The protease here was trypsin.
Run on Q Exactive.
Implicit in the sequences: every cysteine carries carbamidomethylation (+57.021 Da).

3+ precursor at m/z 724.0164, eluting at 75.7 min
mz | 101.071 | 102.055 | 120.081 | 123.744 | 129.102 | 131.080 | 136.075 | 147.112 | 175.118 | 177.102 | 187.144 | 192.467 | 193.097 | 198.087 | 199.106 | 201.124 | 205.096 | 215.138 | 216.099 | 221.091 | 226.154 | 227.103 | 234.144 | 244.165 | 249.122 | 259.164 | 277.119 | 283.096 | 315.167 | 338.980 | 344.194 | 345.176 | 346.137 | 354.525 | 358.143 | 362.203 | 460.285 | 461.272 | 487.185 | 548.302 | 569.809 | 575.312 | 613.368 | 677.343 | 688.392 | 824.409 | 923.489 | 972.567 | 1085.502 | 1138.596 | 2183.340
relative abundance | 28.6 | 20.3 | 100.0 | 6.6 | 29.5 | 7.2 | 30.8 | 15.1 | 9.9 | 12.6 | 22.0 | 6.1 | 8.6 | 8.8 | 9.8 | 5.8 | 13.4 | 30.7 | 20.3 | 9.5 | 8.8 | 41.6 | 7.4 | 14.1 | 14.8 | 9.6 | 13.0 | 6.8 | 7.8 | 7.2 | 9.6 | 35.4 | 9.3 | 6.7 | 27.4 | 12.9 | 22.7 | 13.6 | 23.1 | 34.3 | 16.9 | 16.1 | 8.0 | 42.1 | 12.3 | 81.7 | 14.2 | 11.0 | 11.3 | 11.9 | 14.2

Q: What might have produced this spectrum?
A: FGIPEMEVTNEVFESVQSK
ID confidence: almost certain
Also possible: -

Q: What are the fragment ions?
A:
120.081: F immonium
824.409: y(7)+
677.343: y(6)+
227.103: int PE
345.176: y(3)-NH3+
548.302: y(5)+
129.102: y(1)-H2O+
101.071: Q immonium
358.143: int PEM
487.185: int PEME
216.099: int TN
102.055: E immonium
147.112: y(1)+
249.122: int FE-CO
923.489: y(8)+
461.272: y(4)+
205.096: b(2)+
277.119: int FE
362.203: y(3)+
177.102: a(2)+
199.106: int PE-CO
344.194: y(3)-H2O+
198.087: int TN-H2O
315.167: int VTN
234.144: y(2)+
201.124: int VT